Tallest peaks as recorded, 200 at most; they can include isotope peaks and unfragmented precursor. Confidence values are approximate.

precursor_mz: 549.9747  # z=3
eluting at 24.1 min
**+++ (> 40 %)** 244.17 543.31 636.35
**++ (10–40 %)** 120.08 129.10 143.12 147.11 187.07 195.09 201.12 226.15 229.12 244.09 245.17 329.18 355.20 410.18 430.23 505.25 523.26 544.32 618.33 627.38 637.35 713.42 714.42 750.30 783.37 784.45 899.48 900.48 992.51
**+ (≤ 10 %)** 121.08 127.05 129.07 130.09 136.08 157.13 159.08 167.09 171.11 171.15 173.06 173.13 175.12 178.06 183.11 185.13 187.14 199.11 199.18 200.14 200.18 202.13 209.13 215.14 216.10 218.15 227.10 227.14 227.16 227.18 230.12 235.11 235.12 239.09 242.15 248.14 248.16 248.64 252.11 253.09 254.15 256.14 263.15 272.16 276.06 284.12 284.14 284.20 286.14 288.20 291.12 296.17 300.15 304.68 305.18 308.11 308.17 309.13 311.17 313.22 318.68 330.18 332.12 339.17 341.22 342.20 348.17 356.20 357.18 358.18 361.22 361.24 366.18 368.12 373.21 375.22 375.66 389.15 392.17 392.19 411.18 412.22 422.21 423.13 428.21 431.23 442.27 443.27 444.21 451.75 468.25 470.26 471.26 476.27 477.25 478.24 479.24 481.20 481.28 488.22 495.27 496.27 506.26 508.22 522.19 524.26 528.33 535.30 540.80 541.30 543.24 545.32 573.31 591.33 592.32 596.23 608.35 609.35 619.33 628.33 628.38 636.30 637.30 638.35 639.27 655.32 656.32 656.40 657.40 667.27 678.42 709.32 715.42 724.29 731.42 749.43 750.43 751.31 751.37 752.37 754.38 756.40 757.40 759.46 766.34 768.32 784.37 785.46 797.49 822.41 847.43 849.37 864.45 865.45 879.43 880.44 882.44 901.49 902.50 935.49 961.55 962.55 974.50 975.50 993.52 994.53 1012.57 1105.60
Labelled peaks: y1 +K at 147.11; y2 +P at 244.17; y3 +E at 373.21; y4 +G at 430.23; y5 +I at 543.31; y5²⁺ at 272.16; y6 +I at 656.40; y7 +G at 713.42; y8 +A at 784.45; y9 +D at 899.48; y10 +I at 1012.57; b2 +GH at 195.09; b3 +N at 309.13; b4 +T at 410.18; b5 +L at 523.26; b6 +L at 636.35; b6²⁺ at 318.68; b7 +I at 749.43; b7²⁺ at 375.22; b8 +D at 864.45; b9 +A at 935.49; b9²⁺ at 468.25; b10 +G at 992.51; b11 +I at 1105.60; y1-H2O at 129.10; y1-NH3 at 130.09; y2-H2O at 226.15; y2-NH3 at 227.14; y3-H2O at 355.20; y4-H2O at 412.22; b3-H2O at 291.12; b4-H2O at 392.17; b5-H2O at 505.25; b6-H2O at 618.33; b7-H2O at 731.42; b8-NH3 at 847.43; b10-H2O at 974.50; a2 at 167.09; a5 at 495.27; a6 at 608.35; int AG at 129.07; int GI-CO at 143.12; int DA-CO at 159.08; int GI at 171.11; int DA at 187.07; int TL-CO at 187.14; int EP-CO at 199.11; int LL-CO at 199.18; int ID-CO at 201.12; int TL at 215.14; int NT at 216.10; int EP at 227.10; int LL at 227.18; int ID at 229.12; int AGI at 242.15; int DAG at 244.09; int HN at 252.11; int GEP at 284.12; int GII at 284.20; int IDA at 300.15; int NTL-H2O at 311.17; int NTL at 329.18; int GIIG at 341.22; int LID at 342.20; int IDAG at 357.18; int NTLL at 442.27; int LL-CO M+1 at 200.18; int ID-CO M+1 at 202.13; y2-H2O M+1 at 227.16; int ID M+1 at 230.12; y2 M+1 at 245.17; int NTL M+1 at 330.18; y3-H2O M+1 at 356.20; int IDAG M+1 at 358.18; b4 M+1 at 411.18; y4 M+1 at 431.23; int NTLL M+1 at 443.27; a5 M+1 at 496.27; b5-H2O M+1 at 506.26; b5 M+1 at 524.26; y5 M+1 at 544.32; y5 M+2 at 545.32; a6 M+1 at 609.35; b6 M+1 at 637.35; b6 M+2 at 638.35; y6 M+1 at 657.40; y7 M+1 at 714.42; y7 M+2 at 715.42; b7 M+1 at 750.43; y8 M+1 at 785.46; b8 M+1 at 865.45; y9 M+1 at 900.48; y9 M+2 at 901.49; y9 M+3 at 902.50; b10-H2O M+1 at 975.50; b10 M+1 at 993.52; b10 M+2 at 994.53
Possible identities:
1) GHNTLLIDAGIIGEPK: 0.99
Chemical formula: C73H122N20O23 | Precursor error: +1.9 ppm | Bond coverage: 14 of 15 | Protein match: Transcriptional regulator (COPRO5265_1585, B5Y6G2) | Protein's organism: Coprothermobacter proteolyticus | Precursor neutral mass: 1646.902 Da

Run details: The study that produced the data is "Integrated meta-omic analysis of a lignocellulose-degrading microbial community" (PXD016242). Protease for the digest: trypsin. Acquired on Q Exactive with HCD.